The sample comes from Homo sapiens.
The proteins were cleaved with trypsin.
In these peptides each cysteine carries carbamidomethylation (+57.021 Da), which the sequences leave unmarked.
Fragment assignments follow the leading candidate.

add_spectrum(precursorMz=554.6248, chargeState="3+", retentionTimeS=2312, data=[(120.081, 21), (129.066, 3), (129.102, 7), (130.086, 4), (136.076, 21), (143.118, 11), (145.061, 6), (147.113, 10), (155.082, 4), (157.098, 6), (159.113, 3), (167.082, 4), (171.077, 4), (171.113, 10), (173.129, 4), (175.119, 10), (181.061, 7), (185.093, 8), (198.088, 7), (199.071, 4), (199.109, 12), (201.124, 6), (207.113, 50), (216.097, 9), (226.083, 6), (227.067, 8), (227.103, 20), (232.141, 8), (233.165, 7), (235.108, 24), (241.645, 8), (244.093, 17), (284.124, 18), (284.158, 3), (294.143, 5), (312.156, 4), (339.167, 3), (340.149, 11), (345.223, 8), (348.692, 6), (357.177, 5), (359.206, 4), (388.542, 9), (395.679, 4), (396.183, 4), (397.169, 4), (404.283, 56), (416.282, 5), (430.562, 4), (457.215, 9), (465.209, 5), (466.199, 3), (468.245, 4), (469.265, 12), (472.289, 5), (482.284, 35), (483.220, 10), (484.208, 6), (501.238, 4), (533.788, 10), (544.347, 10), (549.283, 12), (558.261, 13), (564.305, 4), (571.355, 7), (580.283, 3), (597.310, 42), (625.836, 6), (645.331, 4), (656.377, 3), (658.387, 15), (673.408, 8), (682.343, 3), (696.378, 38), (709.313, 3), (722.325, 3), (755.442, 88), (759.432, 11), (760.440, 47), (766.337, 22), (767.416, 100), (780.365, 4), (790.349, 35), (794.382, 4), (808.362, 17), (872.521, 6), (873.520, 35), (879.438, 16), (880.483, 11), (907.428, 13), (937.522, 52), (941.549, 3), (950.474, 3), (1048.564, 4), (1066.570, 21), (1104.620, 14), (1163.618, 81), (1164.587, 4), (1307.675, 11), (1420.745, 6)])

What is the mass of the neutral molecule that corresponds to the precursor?
1660.853 Da; that is (m/z − 1.00728) times 3.

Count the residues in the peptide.
Residue count: 16.

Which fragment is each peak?
175.119 = y1 +R, 359.206 = y3 +SP, 472.289 = y4 +L, 571.355 = y5 +V, 658.387 = y6 +S, 755.442 = y7 +P, 941.549 = y9 +SV, 1104.620 = y10 +Y, 457.215 = b5, 558.261 = b6 +T, 808.362 = b8 +YS, 907.428 = b9 +V, 790.349 = b8-H2O, 395.679 = b8-H2O^2, 780.365 = a8, 879.438 = a9, 136.076 = immonium Y

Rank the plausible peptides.
RGGADTYSVPSVLSPR [confident, 99%]
Apparently also in the isolation window: QDLGSPEGIAVDHLGR/3 at m/z 555.28, with 232.141 = y2, 244.093 = b2, 345.223 = y3, 357.177 = b3, 482.284 = y4, 597.310 = y5, 696.378 = y6, 767.416 = y7, 937.522 = y9, 1066.570 = y10, 1163.618 = y11, 1307.675 = y13